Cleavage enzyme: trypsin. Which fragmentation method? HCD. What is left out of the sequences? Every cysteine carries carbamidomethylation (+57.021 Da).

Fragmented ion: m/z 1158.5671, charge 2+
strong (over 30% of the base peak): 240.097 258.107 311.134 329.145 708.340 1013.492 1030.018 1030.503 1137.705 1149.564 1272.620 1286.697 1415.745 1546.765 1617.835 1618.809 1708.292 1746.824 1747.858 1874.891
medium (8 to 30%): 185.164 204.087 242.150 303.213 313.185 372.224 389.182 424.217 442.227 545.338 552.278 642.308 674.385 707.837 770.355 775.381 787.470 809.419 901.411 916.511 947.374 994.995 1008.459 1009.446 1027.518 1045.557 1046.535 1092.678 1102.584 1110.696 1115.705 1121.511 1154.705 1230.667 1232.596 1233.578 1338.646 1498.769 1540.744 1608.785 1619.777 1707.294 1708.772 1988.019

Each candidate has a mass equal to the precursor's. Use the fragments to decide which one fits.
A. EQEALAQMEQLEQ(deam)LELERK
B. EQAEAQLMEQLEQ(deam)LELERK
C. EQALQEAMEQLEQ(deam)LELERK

C fits best. Totals of matched b and y ions: 14 for A, 15 for B and 20 for C.

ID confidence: 99%
Peak annotations: 1149.564 precursor-H2O++; 1546.765 y12+; 1746.824 y14+; 311.134 b3-H2O+; 1617.835 y13+; 329.145 b3+; 1030.018 y17++; 1415.745 y11+; 1874.891 y15+; 1286.697 y10+; 240.097 b2-H2O+; 258.107 b2+; 787.470 y6+; 674.385 y5+; 1045.557 y8+; 916.511 y7+; 545.338 y4+; 770.355 b7+; 1988.019 y16+; 424.217 b4-H2O+; 313.185 internal-QAL; 303.213 y2+; 809.419 y13++; 242.150 internal-LQ; 442.227 b4+; 901.411 b8+; 552.278 b5-H2O+